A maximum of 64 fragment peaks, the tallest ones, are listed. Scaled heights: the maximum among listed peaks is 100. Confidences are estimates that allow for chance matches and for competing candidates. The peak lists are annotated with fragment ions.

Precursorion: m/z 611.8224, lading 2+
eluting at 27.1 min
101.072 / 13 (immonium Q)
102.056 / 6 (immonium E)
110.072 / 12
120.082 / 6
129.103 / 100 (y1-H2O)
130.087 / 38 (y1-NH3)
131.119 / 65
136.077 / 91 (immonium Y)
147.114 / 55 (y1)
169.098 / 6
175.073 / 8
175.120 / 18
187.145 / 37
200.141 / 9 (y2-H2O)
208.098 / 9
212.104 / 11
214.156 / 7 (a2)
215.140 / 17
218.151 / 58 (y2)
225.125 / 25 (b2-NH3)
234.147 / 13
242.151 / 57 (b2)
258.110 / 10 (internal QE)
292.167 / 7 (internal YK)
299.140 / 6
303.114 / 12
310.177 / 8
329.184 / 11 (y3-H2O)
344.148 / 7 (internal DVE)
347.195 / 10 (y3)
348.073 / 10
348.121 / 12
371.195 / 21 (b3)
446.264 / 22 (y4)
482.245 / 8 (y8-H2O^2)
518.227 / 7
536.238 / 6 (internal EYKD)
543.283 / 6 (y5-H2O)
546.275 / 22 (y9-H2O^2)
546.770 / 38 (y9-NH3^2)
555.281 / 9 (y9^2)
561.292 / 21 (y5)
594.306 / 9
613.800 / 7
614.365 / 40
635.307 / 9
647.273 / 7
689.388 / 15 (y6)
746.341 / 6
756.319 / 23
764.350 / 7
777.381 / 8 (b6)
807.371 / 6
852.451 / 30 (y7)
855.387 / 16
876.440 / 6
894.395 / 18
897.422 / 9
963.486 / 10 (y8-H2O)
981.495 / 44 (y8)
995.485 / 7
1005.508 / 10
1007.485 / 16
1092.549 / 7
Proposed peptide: LQEYKDVEAK
Estimated confidence: secure
Other candidates: n/a
PTMs: none; Molecular formula: C54H87N13O19; Bond coverage: 9 of 9

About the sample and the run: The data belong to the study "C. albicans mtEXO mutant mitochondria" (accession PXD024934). Sample: Candida albicans. Cleavage enzyme: trypsin. Mass spectrometer LTQ Orbitrap Elite, fragmentation HCD.